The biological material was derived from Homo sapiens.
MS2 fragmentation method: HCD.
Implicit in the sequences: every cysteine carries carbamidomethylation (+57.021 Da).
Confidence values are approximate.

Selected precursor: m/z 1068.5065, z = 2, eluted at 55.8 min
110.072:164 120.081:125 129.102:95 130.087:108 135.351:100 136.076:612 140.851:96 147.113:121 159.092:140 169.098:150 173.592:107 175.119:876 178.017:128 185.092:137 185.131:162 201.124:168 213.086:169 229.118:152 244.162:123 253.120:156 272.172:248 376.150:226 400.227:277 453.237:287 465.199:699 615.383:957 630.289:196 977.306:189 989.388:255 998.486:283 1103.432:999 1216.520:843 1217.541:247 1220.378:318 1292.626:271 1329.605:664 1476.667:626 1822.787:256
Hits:
#1 LSLAQFFLLNEDDDDQPR (0.90)
Modified residues: none
Chemical formula: C94H142N24O33
Error: -8.7 ppm
Bond coverage: 10 of 17
Measured neutral mass: 2134.998 Da
Assignments:
120.081 imm F
175.119 y1
185.131 int LA
201.124 b2
272.172 y2
400.227 y3
630.289 y5
989.388 y8
1103.432 y9
1216.520 y10
1329.605 y11
1476.667 y12